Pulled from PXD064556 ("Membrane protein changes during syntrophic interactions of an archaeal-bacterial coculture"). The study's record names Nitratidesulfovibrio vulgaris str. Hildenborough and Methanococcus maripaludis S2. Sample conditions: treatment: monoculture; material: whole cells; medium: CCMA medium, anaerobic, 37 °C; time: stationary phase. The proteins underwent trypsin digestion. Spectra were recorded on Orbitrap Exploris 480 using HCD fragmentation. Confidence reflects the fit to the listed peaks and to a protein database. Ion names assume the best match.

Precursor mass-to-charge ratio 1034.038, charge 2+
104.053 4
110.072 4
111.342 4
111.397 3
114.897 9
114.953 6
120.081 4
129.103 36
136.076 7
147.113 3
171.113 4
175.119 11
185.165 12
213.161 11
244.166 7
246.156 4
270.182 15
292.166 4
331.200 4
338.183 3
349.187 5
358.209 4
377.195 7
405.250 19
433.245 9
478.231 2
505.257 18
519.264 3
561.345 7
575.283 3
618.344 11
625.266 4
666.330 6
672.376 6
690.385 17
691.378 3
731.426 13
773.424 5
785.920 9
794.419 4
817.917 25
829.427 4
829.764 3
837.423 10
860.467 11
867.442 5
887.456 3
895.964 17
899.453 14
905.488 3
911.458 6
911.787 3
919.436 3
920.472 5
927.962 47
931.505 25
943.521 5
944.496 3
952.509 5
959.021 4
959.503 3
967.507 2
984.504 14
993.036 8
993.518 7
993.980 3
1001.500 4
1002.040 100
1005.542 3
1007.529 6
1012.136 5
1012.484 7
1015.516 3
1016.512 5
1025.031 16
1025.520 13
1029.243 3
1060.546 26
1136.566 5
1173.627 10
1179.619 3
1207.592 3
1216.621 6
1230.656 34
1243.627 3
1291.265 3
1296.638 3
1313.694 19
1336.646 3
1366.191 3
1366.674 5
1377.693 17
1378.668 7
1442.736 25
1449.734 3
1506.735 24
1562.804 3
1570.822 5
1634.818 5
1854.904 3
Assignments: 104.05 is imm. M | 136.08 is imm. Y | 171.11 is internal IG | 175.12 is y1 | 185.17 is a2 | 213.16 is b2 | 246.16 is y2 | 270.18 is b3 | 292.17 is internal YK | 349.19 is internal GYK | 377.20 is y3 | 405.25 is a4 | 433.25 is b4 | 478.23 is internal GYKE | 505.26 is y4 | 561.35 is b5 | 618.34 is y5 | 672.38 is b6-H2O | 690.39 is b6 | 731.43 is y6 | 773.42 is b7-CH4SO | 785.92 is y14-CH4SO++ | 817.92 is y14++ | 837.42 is b7 | 860.47 is y7 | 895.96 is y16-CH4SO++ | 899.45 is y15++ | 911.46 is b16++ | 919.44 is y16-NH3++ | 927.96 is y16++ | 931.51 is y8 | 943.52 is b9-CH4SO | 952.51 is y17-CH4SO++ | 984.50 is y17++ | 1002.04 is prec-CH4SO++ | 1007.53 is b9 | 1025.03 is prec-H2O++ | 1025.52 is prec-NH3++ | 1060.55 is y9 | 1136.57 is b10 | 1173.63 is y10 | 1207.59 is b11 | 1230.66 is y11 | 1313.69 is y12-CH4SO | 1336.65 is b12 | 1377.69 is y12 | 1442.74 is y13-CH4SO | 1449.73 is b13 | 1506.74 is y13 | 1562.80 is b14 | 1570.82 is y14-CH4SO | 1634.82 is y14 | 1854.90 is y16
Match: VIGYKEM(+15.99)GLEAELIQMAR
Est. probability: 99%
Close rivals: nothing close
Mods: oxidation on M7 | Matched intensity: 76% | Protein match: Pyridoxal 5'-phosphate synthase subunit PdxS (pdxS, Q6M115) | Location: 174-191 | Neutral mass: 2066.061 Da | Stretches of unproven order: none